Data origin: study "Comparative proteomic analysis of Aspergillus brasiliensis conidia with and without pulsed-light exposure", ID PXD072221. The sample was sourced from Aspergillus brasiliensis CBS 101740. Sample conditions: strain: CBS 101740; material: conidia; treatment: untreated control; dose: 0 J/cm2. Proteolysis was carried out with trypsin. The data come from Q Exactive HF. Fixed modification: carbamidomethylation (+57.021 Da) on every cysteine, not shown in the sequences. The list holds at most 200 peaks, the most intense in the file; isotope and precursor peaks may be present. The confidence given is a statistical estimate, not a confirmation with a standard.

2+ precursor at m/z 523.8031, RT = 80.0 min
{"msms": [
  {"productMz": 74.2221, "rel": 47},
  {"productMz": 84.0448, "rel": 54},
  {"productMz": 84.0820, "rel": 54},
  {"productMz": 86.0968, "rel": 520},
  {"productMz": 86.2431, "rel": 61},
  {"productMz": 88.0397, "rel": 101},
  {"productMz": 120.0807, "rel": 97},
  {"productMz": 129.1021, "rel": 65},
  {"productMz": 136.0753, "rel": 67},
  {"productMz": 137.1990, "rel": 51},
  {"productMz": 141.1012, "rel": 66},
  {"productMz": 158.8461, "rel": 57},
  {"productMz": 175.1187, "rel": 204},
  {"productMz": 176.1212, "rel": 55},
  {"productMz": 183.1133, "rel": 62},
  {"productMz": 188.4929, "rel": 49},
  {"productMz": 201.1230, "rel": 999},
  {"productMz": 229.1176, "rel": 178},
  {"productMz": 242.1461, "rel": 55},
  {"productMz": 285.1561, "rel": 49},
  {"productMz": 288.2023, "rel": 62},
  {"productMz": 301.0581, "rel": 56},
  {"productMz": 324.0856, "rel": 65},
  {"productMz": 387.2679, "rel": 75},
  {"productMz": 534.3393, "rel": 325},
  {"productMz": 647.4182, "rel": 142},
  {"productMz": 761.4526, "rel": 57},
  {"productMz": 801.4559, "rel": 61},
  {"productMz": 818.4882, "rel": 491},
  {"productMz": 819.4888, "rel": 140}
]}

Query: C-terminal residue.
Arginine [R].

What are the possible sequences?
DLGNIFVLR
Match probability: 99%
Runners-up: nothing close

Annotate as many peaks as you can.
86.0968 (imm L/I), 88.0397 (a(1)), 120.0807 (imm F), 175.1187 (y(1)), 176.1212 (y(1) 13C), 201.1230 (a(2)), 229.1176 (b(2)), 285.1561 (int LGN), 288.2023 (y(2)), 387.2679 (y(3)), 534.3393 (y(4)), 647.4182 (y(5)), 801.4559 (y(7)-17), 818.4882 (y(7)), 819.4888 (y(7) 13C)